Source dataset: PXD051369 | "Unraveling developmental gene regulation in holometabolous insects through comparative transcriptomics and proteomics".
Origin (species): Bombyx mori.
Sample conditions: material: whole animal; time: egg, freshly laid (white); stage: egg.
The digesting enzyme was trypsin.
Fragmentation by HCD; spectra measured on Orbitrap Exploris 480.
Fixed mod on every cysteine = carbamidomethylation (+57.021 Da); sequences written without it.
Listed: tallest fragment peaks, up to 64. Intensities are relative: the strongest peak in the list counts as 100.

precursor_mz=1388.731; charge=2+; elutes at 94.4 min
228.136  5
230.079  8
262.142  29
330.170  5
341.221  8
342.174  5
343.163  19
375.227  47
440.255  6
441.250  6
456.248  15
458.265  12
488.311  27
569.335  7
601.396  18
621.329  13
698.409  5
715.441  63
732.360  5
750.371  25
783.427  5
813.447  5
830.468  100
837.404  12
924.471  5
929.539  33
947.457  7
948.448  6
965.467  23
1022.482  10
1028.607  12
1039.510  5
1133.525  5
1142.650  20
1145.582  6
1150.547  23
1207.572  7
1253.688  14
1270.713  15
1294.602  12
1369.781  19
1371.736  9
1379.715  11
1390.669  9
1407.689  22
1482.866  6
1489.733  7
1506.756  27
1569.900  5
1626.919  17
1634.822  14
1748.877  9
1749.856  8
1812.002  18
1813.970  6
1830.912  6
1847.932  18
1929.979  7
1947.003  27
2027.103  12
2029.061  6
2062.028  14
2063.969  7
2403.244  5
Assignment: KSLEYESQGQGSIVQNVVN(+0.98)NLIIDK (0.98)
Intensity explained: 91%; Backbone bonds with an ion: 20 of 24; Measured neutral mass: 2775.447 Da; Stretches of unproven order: K1-E4, D24-K25
Annotation: 228.136 = int. VQ; 230.079 = int. N(+0.98)N; 262.142 = y2; 330.170 = int. SLE; 341.221 = int. IVQ; 343.163 = int. N(+0.98)NL; 375.227 = y3; 440.255 = b4-H2O; 441.250 = int. VQNV; 456.248 = int. N(+0.98)NLI; 458.265 = b4; 488.311 = y4; 601.396 = y5; 621.329 = b5; 698.409 = y6-NH3; 715.441 = y6; 732.360 = b6-H2O; 750.371 = b6; 813.447 = y7-NH3; 830.468 = y7; 837.404 = b7; 924.471 = b17²⁺; 929.539 = y8; 947.457 = b8-H2O; 948.448 = b8-NH3; 965.467 = b8; 1022.482 = b9; 1028.607 = y9; 1133.525 = b10-NH3; 1142.650 = y10; 1150.547 = b10; 1207.572 = b11; 1253.688 = y11-NH3; 1270.713 = y11; 1294.602 = b12; 1369.781 = y12; 1390.669 = b13-NH3; 1407.689 = b13; 1482.866 = y13; 1489.733 = b14-NH3; 1506.756 = b14; 1569.900 = y14; 1626.919 = y15; 1634.822 = b15; 1812.002 = y17; 1830.912 = b17-NH3; 1847.932 = b17; 1929.979 = b18-NH3; 1947.003 = b18; 2027.103 = y19; 2062.028 = b19